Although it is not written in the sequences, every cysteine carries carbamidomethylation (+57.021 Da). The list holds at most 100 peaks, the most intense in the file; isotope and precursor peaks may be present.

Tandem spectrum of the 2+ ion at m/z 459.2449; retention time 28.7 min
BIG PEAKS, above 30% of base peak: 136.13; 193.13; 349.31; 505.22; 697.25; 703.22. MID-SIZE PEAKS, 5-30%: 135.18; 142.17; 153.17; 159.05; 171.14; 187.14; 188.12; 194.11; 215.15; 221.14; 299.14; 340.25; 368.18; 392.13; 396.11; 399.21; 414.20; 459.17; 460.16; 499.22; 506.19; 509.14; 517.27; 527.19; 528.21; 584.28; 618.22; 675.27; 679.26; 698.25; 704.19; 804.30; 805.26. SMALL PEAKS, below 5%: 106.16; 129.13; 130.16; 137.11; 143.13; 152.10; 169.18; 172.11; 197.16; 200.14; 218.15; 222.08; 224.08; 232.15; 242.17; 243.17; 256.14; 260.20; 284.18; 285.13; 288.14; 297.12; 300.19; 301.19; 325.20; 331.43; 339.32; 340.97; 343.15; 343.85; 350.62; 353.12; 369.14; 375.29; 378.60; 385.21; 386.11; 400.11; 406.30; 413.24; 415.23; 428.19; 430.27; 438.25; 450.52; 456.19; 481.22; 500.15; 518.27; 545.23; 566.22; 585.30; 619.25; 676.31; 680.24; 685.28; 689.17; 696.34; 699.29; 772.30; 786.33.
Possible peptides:
#1 ITWSSTSK[Label:13C(6)15N(2)] - 90%
Monoisotopic mass: 916.4745 Da; Mass error: +0.8 ppm; Intensity explained: 17%; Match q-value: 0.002
Annotated peaks: 242.17 = y2 | 343.15 = y3 | 430.27 = y4 | 517.27 = y5 | 703.22 = y6 | 804.30 = y7 | 215.15 = b2 | 325.20 = y3-H2O | 499.22 = y5-H2O | 685.28 = y6-H2O | 187.14 = a2 | 159.05 = Imm-W | 518.27 = y5 M+1 | 704.19 = y6 M+1 | 805.26 = y7 M+1

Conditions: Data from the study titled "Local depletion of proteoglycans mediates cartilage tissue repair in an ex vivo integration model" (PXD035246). The material is from Sus scrofa domesticus. Conditions of this sample: material: articular cartilage explant; medium: SILAC DMEM with 10% dialyzed FBS, heavy arginine and lysine. Protease used: trypsin. MS2 spectra: HCD, acquired on Orbitrap Fusion Lumos. The fragment scans are low resolution (about ±0.5 m/z).